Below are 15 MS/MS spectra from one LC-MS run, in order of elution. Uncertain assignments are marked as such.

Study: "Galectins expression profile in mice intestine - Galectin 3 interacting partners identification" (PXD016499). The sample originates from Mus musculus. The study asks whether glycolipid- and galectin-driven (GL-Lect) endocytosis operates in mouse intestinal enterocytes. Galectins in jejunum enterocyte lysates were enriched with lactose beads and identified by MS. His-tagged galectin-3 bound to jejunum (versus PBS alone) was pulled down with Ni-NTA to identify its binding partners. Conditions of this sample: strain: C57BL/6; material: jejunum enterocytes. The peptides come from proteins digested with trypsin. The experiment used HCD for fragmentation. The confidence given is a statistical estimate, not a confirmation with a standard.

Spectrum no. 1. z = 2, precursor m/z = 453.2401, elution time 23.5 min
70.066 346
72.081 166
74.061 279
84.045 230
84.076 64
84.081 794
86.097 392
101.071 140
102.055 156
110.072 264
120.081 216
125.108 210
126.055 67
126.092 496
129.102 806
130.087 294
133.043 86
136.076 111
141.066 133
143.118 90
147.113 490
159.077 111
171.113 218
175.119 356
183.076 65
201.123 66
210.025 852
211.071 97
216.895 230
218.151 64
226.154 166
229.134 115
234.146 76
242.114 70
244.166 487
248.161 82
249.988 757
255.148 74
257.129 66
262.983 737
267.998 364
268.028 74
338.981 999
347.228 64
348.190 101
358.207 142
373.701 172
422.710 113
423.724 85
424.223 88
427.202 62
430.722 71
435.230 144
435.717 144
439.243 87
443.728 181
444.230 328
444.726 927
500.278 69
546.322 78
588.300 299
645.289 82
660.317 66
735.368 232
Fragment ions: 70.066 [imm(P)] | 74.061 [imm(T)] | 84.045 [imm(E-H2O)] | 84.081 [imm(K-NH3)] | 102.055 [imm(E)] | 120.081 [imm(F)] | 129.102 [y1-H2O] | 130.087 [y1-NH3] | 143.118 [a1] | 147.113 [y1] | 171.113 [b1] | 226.154 [y2-H2O] | 244.166 [y2] | 358.207 [y3] | 444.230 [p-H2O++] | 444.726 [p-NH3++] | 588.300 [y5] | 645.289 [b5-NH3] | 735.368 [y6]
Top candidate: [Acetyl]-KFTENPK - 80%; alternatively K[Acetyl]FTENPK - 10%
Measured neutral mass: 904.466 Da

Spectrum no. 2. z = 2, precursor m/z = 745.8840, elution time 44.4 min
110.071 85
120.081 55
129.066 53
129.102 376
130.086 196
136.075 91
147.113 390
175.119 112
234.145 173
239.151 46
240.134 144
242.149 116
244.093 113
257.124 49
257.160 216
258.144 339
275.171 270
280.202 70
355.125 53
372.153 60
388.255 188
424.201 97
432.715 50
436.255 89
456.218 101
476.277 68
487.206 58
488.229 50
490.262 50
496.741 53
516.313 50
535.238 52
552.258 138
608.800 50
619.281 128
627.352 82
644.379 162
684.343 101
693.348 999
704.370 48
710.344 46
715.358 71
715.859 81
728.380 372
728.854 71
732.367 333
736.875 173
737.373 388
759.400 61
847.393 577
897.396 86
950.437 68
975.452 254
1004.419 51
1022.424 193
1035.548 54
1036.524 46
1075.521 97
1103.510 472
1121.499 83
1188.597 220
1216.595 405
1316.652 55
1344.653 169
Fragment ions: 129.102 [y1-H2O] | 130.086 [y1-NH3] | 136.075 [imm(Y)] | 147.113 [y1] | 242.149 [QL internal] | 244.093 [DQ internal] | 257.124 [QQ internal] | 257.160 [y2-H2O] | 258.144 [y2-NH3] | 275.171 [y2] | 372.153 [DQQ internal] | 388.255 [y3] | 424.201 [b6++] | 456.218 [b3] | 488.229 [b7++] | 516.313 [y4] | 552.258 [b8++] | 608.800 [b9++] | 619.281 [b4] | 627.352 [y5-NH3] | 704.370 [a5] | 732.367 [b5] | 736.875 [p-H2O++] | 737.373 [p-NH3++] | 759.400 [y6] | 847.393 [b6] | 975.452 [b7] | 1035.548 [y8] | 1075.521 [a8] | 1103.510 [b8] | 1188.597 [a9] | 1216.595 [b9] | 1316.652 [a10] | 1344.653 [b10]
Top candidate: [Acetyl]-RQEYLDQQLQK - 50%; alternatively something else - 50%
Measured neutral mass: 1489.753 Da

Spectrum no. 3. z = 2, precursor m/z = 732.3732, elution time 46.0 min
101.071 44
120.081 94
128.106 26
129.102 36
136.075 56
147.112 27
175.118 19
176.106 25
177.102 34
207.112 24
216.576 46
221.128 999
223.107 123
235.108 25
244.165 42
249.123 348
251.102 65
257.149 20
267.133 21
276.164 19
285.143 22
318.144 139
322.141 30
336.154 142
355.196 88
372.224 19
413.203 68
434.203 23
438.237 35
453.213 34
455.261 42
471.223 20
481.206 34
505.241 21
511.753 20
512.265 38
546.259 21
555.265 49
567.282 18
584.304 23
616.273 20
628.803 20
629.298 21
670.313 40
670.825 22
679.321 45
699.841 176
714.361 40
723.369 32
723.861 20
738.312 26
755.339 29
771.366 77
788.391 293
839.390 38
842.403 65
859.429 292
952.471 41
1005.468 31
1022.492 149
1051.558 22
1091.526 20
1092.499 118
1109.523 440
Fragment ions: 101.071 [imm(Q)] | 128.106 [a1] | 129.102 [y1-H2O] | 147.112 [y1] | 257.149 [a2] | 267.133 [b2-H2O] | 285.143 [b2] | 413.203 [b3] | 512.265 [b4] | 723.369 [p-H2O++] | 723.861 [p-NH3++] | 839.390 [y7] | 952.471 [y8]
Top candidate: [Acetyl]-LEQVLSSM[Oxidation]KENK - 35%; alternatively something else - 65%
Measured neutral mass: 1462.732 Da

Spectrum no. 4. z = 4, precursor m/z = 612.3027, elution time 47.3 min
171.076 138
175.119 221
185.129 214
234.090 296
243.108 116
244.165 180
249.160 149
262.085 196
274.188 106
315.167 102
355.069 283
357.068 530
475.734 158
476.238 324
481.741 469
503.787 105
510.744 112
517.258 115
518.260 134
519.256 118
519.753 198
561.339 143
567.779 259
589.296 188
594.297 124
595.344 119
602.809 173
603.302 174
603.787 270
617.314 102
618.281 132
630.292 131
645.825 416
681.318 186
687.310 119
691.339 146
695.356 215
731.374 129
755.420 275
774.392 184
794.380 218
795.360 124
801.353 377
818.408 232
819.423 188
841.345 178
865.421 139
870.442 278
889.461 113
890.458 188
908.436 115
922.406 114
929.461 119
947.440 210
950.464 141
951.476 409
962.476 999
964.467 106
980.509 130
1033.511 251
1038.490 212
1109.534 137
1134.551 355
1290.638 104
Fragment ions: none made
Top candidate: unknown
Measured neutral mass: 2445.182 Da

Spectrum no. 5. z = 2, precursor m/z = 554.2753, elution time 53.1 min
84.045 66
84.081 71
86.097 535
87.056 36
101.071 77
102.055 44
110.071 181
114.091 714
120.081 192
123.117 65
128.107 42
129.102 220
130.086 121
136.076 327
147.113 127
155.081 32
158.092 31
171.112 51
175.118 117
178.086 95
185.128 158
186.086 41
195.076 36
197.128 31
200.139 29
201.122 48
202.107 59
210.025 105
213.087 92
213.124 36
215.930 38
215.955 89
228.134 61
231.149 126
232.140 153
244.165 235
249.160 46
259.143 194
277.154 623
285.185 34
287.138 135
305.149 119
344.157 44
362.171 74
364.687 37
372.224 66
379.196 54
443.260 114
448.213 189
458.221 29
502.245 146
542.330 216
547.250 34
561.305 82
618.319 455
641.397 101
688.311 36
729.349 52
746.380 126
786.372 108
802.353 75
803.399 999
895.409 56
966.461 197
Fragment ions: 84.045 [imm(E-H2O)] | 86.097 [imm(L/I)] | 101.071 [imm(Q)] | 102.055 [imm(E)] | 114.091 [a1] | 136.076 [imm(Y)] | 158.092 [y1-NH3] | 171.112 [GL internal] | 175.118 [y1] | 186.086 [GQ internal] | 201.122 [LS internal] | 232.140 [y2] | 277.154 [a2] | 287.138 [b2-H2O] | 305.149 [b2] | 344.157 [b3-H2O] | 362.171 [b3] | 364.687 [y7-H2O++] | 448.213 [y4] | 547.250 [b5] | 618.319 [y6] | 729.349 [b7-H2O] | 746.380 [y7] | 786.372 [y8-NH3] | 803.399 [y8] | 966.461 [y9]
Top candidate: [Acetyl]-VYGQGLSEGR - 85%; alternatively something else - 15%
Intensity explained: 60%
Measured neutral mass: 1106.536 Da

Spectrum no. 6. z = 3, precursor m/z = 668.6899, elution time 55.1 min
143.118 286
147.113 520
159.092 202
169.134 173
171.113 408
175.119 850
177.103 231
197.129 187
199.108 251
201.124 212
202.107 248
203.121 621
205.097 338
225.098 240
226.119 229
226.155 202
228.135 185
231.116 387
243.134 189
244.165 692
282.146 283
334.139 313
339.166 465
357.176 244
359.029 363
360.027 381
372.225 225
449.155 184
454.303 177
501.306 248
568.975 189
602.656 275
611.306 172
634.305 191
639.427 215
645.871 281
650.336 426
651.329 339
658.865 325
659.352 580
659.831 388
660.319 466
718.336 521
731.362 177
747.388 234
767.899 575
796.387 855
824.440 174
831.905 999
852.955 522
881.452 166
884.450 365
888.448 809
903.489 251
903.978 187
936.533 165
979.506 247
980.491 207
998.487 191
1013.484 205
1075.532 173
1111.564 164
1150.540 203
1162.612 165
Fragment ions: 147.113 [y1] | 159.092 [imm(W)] | 171.113 [a2] | 199.108 [b2] | 226.155 [y2-H2O] | 244.165 [y2] | 282.146 [b3-H2O] | 339.166 [b4-H2O] | 357.176 [b4] | 454.303 [y4] | 568.975 [y15+++] | 602.656 [y16+++] | 639.427 [y6] | 645.871 [y11++] | 767.899 [y13++] | 824.440 [y14++] | 852.955 [y15++] | 903.489 [y16++]
Top candidate: [Formyl]-GITGIEDKEAWHGKPLPK - 80%; alternatively something else - 20%
Measured neutral mass: 2003.048 Da

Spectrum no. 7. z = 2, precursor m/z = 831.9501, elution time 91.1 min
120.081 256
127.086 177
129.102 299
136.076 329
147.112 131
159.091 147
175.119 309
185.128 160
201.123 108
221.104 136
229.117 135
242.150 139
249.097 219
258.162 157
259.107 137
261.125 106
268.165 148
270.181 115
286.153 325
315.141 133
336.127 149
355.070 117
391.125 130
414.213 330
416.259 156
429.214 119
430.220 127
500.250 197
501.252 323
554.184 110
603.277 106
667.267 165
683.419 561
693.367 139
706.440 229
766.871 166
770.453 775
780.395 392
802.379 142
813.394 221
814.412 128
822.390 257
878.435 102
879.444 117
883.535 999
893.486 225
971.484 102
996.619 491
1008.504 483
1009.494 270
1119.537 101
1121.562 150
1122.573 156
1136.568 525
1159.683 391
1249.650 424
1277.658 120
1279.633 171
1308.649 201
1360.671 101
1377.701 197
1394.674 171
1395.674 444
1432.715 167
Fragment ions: 136.076 [imm(Y)] | 175.119 [y1] | 201.123 [a2] | 229.117 [b2] | 268.165 [PAV internal] | 286.153 [y2-NH3] | 391.125 [N[Deamidated]AGM[Oxidation] internal] | 416.259 [y3] | 603.277 [b6-CH4SO] | 683.419 [y6] | 770.453 [y7] | 883.535 [y8] | 996.619 [y9] | 1159.683 [y10]
Top candidate: IN[Deamidated]AGM[Oxidation]YILSPAVLQR - 98%
Intensity explained: 33%
Measured neutral mass: 1661.886 Da

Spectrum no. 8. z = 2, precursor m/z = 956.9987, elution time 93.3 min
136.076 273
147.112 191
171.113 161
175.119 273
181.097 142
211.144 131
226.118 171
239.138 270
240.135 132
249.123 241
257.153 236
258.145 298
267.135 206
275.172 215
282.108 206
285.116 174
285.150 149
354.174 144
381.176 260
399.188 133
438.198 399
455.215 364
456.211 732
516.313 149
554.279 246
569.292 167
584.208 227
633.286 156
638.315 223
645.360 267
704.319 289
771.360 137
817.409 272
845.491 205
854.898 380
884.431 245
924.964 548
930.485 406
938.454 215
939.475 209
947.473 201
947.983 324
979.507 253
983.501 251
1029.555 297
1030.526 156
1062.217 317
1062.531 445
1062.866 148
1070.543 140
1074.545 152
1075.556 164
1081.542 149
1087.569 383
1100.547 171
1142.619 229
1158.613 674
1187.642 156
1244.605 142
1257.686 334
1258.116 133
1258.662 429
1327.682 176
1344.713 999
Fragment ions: 147.112 [y1] | 258.145 [y2-NH3] | 275.172 [y2] | 633.286 [y5] | 704.319 [y6] | 771.360 [b6] | 817.409 [y7] | 884.431 [b7] | 930.485 [y8] | 947.983 [p-H2O++] | 983.501 [b8] | 1029.555 [y9]
Top candidate: K[Acetyl]EQDDLLVLLADQDQK - 60%; alternatively [Acetyl]-KEQDDLLVLLADQDQK - 25%
Measured neutral mass: 1911.983 Da

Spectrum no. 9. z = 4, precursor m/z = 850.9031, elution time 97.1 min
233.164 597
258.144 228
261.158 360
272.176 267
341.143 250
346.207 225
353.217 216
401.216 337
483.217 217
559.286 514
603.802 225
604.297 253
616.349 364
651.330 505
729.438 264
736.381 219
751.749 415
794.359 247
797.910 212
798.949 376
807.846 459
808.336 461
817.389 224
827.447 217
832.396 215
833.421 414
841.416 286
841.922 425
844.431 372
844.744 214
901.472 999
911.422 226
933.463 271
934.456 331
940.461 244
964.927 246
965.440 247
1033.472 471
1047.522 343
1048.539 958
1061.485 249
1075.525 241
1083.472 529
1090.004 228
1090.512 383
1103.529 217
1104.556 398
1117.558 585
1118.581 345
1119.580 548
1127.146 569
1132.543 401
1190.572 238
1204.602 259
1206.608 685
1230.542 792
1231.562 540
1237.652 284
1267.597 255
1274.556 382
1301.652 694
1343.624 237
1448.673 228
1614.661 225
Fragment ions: 233.164 [a2] | 258.144 [y2-NH3] | 261.158 [b2] | 341.143 [PEN internal] | 346.207 [y3] | 559.286 [y10++] | 651.330 [y12++] | 807.846 [b13++] | 1090.004 [b18-H2O++] | 1090.512 [b18-NH3++] | 1117.558 [y10] | 1204.602 [y11] | 1237.652 [y12-CH4SO] | 1274.556 [b10] | 1301.652 [y12] | 1614.661 [b13]
Top candidate: FILDGWHEM[Oxidation]EPENPLFQPSPSM[Oxidation]NNLVAQK - 30%; alternatively FILDGW[Oxidation]HEMEPENPLFQPSPSM[Oxidation]NNLVAQK - 5%; alternatively something else - 65%
Measured neutral mass: 3399.583 Da

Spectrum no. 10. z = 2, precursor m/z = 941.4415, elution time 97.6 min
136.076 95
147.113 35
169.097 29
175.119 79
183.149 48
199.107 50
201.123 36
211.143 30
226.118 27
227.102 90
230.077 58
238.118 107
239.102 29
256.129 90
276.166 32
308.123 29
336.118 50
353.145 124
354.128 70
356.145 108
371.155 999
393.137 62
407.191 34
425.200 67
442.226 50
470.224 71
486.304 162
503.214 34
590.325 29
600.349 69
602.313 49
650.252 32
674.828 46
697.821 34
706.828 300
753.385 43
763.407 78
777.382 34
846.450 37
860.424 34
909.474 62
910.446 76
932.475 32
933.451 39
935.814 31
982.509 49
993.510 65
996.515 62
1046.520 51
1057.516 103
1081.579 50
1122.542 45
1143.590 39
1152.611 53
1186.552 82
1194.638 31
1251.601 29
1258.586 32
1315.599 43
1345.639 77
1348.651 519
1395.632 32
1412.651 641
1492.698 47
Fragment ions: 136.076 [imm(Y)] | 175.119 [y1] | 183.149 [PL-CO internal] | 199.107 [PE-CO internal] | 211.143 [PL internal] | 227.102 [PE internal] | 230.077 [ND internal] | 238.118 [b2-H2O] | 239.102 [b2-NH3] | 256.129 [b2] | 276.166 [y2] | 353.145 [b3-H2O] | 354.128 [b3-NH3] | 356.145 [PEE internal] | 371.155 [b3] | 442.226 [a4] | 470.224 [b4] | 486.304 [y4] | 503.214 [PEEF internal] | 600.349 [y5] | 650.252 [PEEFM[Oxidation] internal] | 674.828 [y11-CH4SO++] | 697.821 [y11-H2O++] | 706.828 [y11++] | 763.407 [y6] | 846.450 [y7-CH4SO] | 910.446 [y7] | 993.510 [y8-CH4SO] | 1057.516 [y8] | 1186.552 [y9] | 1251.601 [y10-CH4SO] | 1315.599 [y10] | 1348.651 [y11-CH4SO] | 1395.632 [y11-NH3] | 1412.651 [y11]
Top candidate: [Acetyl]-VNDVPEEFM[Oxidation]YNPLTR - 80%; alternatively something else - 20%
Measured neutral mass: 1880.868 Da

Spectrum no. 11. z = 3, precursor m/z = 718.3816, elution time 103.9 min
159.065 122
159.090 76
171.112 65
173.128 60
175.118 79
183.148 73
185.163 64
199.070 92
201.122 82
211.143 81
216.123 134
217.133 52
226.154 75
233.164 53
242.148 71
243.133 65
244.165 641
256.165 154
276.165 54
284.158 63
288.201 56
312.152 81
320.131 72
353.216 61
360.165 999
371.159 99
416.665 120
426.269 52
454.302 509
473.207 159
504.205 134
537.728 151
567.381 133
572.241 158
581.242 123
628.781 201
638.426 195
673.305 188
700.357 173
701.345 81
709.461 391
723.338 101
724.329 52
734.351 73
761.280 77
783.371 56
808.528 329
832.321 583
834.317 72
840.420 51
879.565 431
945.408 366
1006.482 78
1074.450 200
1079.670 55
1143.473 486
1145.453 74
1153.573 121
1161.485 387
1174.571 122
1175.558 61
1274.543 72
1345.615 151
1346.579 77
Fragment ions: 171.112 [AV internal] | 173.128 [SI-CO internal] | 183.148 [IP-CO internal] | 201.122 [SI internal] | 211.143 [IP internal] | 226.154 [y2-H2O] | 242.148 [AVA internal] | 243.133 [IE internal] | 244.165 [y2] | 256.165 [AAI internal] | 353.216 [AAIP internal] | 416.665 [b7++] | 454.302 [y4] | 473.207 [b8++] | 537.728 [b9++] | 567.381 [y5] | 572.241 [b10-H2O++] | 581.242 [b10++] | 628.781 [b11-H2O++] | 638.426 [y6] | 673.305 [b12++] | 709.461 [y7] | 761.280 [b6] | 808.528 [y8] | 832.321 [b7] | 879.565 [y9] | 945.408 [b8] | 1074.450 [b9] | 1079.670 [y11] | 1143.473 [b10-H2O] | 1161.485 [b10] | 1345.615 [b12]
Top candidate: [Acetyl]-RGTDEC[Carbamidomethyl]AIESIAVAAIPIPK - 25%; alternatively something else - 75%
Measured neutral mass: 2152.123 Da

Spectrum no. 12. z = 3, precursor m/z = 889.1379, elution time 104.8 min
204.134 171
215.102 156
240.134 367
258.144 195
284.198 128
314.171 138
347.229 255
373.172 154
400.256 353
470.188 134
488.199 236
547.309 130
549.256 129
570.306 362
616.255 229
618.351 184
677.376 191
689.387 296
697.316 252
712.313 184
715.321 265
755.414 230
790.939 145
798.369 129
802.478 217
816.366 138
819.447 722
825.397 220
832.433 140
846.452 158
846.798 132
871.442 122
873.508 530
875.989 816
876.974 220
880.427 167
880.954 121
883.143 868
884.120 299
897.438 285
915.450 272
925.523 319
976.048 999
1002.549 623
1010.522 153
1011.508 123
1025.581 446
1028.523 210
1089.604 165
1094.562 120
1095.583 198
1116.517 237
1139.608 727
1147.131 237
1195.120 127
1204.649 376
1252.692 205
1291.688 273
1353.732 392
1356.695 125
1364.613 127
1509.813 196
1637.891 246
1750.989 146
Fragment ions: 240.134 [b2-H2O] | 258.144 [b2] | 314.171 [EAL internal] | 347.229 [y3] | 373.172 [b3] | 470.188 [b4-H2O] | 488.199 [b4] | 547.309 [y5] | 570.306 [y11++] | 616.255 [b5] | 618.351 [y6] | 677.376 [y13++] | 689.387 [y7] | 697.316 [b6-H2O] | 715.321 [b6] | 755.414 [y15++] | 790.939 [y16++] | 798.369 [b7-H2O] | 802.478 [y8] | 816.366 [b7] | 819.447 [y17++] | 832.433 [b16++] | 873.508 [y9] | 875.989 [y18++] | 883.143 [p-H2O+++] | 897.438 [b8-H2O] | 915.450 [b8] | 925.523 [y19++] | 976.048 [y20++] | 1002.549 [y10] | 1010.522 [b9-H2O] | 1011.508 [b9-NH3] | 1025.581 [y21++] | 1028.523 [b9] | 1089.604 [y22++] | 1095.583 [b22++] | 1139.608 [y11] | 1147.131 [y23++] | 1195.120 [b24-NH3++] | 1204.649 [y24++] | 1252.692 [y12] | 1353.732 [y13] | 1509.813 [y15] | 1637.891 [y17] | 1750.989 [y18]
Top candidate: [Acetyl]-SKDDQVTVIGAGVTLHEALAAAESLK - 85%; alternatively SK[Acetyl]DDQVTVIGAGVTLHEALAAAESLK - 5%
Intensity explained: 80%
Measured neutral mass: 2664.392 Da

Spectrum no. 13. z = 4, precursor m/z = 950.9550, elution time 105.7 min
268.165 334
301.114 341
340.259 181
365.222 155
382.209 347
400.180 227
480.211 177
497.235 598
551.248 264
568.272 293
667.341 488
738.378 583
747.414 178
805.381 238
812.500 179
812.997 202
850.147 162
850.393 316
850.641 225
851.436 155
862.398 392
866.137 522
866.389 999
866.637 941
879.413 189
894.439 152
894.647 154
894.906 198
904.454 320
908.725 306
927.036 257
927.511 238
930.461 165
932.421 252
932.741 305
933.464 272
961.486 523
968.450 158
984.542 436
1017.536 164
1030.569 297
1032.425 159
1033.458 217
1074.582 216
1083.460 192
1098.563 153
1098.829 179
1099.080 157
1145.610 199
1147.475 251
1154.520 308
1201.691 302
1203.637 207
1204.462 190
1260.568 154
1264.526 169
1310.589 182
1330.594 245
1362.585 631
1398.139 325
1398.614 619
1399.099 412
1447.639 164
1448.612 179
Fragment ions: 340.259 [b3] | 365.222 [y3] | 866.137 [y30++++] | 866.389 [y30++++ M+1] | 866.637 [y30++++ M+2] | 894.906 [y14++] | 908.725 [y22+++] | 932.421 [y23+++] | 1032.425 [y8] | 1083.460 [y17-NH3++] | 1147.475 [y9] | 1154.520 [y30+++] | 1260.568 [y10] | 1264.526 [y20++] | 1330.594 [y22-CH4SO++] | 1362.585 [y22++] | 1447.639 [y24++]
Top candidate: ILIPGINDAVAPVTDEEH[Carbamidomethyl]ALYDHIDFDM[Oxidation]EEFAK - 10%; alternatively ILIPGINDAVAPVTDEEHALYDH[Carbamidomethyl]IDFDM[Oxidation]EEFAK - 5%; alternatively ILIPGINDAVAPVTD[Carbamidomethyl]EEHALYDHIDFDM[Oxidation]EEFAK - 5%; alternatively ILIPGINDAVAPVTDEEHALYD[Carbamidomethyl]HIDFDM[Oxidation]EEFAK - 5%; alternatively something else - 75%
Measured neutral mass: 3799.791 Da

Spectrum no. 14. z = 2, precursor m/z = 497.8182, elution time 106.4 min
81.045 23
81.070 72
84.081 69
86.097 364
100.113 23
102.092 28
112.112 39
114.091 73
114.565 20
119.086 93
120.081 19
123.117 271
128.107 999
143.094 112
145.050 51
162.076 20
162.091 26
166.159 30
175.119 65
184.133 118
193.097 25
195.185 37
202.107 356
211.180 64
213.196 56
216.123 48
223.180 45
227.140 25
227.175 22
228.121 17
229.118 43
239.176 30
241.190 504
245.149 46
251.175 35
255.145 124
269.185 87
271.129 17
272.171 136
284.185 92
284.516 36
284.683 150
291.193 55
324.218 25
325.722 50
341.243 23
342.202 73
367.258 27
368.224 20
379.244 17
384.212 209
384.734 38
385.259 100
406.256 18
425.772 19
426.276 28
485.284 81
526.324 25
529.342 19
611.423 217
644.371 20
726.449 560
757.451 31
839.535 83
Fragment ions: 86.097 [imm(L/I)] | 128.107 [a1] | 175.119 [y1] | 227.175 [LI internal] | 229.118 [ID internal] | 241.190 [a2] | 251.175 [b2-H2O] | 255.145 [y2-NH3] | 269.185 [b2] | 272.171 [y2] | 342.202 [IDL internal] | 368.224 [y3-NH3] | 384.212 [b3] | 385.259 [y3] | 611.423 [y5] | 726.449 [y6] | 839.535 [y7]
Top candidate: [Acetyl]-IIDLIIPR - 90%
Intensity explained: 58%
Measured neutral mass: 993.622 Da

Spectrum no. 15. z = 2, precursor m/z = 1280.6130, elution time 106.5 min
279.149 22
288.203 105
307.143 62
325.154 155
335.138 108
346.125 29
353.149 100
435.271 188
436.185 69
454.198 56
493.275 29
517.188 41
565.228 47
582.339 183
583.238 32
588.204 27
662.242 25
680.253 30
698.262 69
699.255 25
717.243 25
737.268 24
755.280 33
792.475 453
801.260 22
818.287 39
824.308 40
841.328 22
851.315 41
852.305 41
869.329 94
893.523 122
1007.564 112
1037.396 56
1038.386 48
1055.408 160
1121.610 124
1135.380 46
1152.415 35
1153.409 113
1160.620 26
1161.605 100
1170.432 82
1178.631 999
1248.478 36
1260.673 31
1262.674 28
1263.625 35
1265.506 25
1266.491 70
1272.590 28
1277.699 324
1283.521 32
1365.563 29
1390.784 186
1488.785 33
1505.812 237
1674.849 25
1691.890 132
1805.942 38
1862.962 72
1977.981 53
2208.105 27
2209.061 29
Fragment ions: none made
Top candidate: not identified
Measured neutral mass: 2559.211 Da